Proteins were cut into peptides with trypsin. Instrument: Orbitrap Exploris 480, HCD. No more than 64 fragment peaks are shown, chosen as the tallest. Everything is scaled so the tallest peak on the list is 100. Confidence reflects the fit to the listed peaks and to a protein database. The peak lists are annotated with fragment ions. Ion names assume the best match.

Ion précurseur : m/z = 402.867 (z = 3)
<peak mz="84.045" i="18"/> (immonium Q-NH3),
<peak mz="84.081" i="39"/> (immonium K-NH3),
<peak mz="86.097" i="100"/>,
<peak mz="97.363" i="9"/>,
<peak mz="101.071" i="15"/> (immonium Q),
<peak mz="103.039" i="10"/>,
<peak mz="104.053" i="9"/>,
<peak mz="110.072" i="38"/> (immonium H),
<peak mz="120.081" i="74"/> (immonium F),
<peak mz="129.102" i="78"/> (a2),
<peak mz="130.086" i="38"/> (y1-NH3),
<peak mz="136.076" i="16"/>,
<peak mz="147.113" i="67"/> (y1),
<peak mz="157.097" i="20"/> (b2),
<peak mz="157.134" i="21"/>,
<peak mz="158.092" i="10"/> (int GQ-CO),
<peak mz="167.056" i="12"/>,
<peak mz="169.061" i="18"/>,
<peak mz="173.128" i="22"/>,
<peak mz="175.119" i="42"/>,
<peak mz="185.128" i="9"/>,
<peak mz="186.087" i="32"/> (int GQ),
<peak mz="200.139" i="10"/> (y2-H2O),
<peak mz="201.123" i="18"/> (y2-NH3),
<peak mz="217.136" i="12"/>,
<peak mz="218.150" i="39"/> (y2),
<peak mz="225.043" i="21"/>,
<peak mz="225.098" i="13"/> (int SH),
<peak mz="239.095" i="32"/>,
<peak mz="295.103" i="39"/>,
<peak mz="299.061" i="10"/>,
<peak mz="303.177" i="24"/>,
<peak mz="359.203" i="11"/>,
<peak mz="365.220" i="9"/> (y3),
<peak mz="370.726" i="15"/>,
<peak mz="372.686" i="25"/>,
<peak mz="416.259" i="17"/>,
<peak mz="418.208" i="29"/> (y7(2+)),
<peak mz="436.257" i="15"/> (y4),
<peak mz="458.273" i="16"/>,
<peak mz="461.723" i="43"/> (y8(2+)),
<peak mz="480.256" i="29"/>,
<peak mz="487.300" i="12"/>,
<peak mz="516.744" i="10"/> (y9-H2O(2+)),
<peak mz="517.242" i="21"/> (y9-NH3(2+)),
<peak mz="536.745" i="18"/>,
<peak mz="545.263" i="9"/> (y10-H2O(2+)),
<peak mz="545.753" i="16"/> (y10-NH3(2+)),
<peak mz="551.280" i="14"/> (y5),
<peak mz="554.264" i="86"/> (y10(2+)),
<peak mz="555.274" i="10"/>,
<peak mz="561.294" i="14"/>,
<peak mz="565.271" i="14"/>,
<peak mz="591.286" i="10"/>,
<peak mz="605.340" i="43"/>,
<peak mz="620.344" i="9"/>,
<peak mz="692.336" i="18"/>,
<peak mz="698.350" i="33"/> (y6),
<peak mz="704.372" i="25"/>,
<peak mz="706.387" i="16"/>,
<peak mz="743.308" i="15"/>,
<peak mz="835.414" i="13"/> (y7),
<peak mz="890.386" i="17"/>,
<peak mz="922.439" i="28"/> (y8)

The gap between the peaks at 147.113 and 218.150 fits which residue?
Gap 71.037: alanine (A), residue mass 71.037.

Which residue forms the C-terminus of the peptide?
It is lysine (K).

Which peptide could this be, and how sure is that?
VGQSHFDAFAK
Conf.: confident, 99%

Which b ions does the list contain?
b2.

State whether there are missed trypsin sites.
Zero.

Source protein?
site-specific DNA-methyltransferase (adenine-specific) (Pden_1525, A1B281), residues 61 to 71.